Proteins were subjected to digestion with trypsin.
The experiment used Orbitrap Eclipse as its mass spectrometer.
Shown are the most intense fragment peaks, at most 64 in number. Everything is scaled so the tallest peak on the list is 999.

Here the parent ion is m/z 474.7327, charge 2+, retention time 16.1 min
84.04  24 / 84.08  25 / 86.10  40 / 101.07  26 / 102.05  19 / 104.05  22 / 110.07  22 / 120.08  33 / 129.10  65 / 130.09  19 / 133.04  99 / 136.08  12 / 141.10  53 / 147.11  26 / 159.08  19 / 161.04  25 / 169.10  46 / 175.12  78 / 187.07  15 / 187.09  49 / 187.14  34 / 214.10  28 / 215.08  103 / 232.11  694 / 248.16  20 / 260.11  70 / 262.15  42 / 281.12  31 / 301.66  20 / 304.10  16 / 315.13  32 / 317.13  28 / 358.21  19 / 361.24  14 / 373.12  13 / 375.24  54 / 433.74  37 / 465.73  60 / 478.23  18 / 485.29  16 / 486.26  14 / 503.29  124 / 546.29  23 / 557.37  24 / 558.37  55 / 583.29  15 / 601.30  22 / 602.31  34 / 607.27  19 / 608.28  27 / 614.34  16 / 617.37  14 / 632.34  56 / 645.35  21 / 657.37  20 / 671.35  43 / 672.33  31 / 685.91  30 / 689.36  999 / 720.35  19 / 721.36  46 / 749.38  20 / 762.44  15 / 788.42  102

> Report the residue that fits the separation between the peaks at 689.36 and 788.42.
The residue matching the gap of 99.06 is valine (V), residue mass 99.07.

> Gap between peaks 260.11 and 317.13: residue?
Between the peaks lies a gap of 57.02, matching glycine (G), for which the residue mass is 57.02.

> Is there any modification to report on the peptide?
Yes, the peptide is modified: carbamidomethylation on C1.

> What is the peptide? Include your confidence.
C[Carbamidomethyl]VGEQLSR, 0.99

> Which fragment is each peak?
ion	m/z
immonium E-H2O	84.04
immonium L/I	86.10
immonium Q	101.07
immonium E	102.05
a1	133.04
int(GE-CO)	159.08
y1	175.12
int(GE)	187.07
a2	232.11
b2	260.11
y2	262.15
int(GEQ)	315.13
b3	317.13
y3-NH3	358.21
y3	375.24
prec-H2O 2+	465.73
y4-NH3	486.26
y4	503.29
y5	632.34
y6-H2O	671.35
y6-NH3	672.33
y6	689.36
y7	788.42

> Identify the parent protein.
GOLD domain-containing protein (TGME49_289800, A0A125YFZ6), residues 60 to 67.

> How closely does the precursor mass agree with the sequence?
m/z (calc) = 474.7320; error = +1.5 ppm.

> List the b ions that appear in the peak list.
b2 and b3.

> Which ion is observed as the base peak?
The annotation at m/z 689.36 is y6, which stands for the last 6 residues (GEQLSR), charge 1+.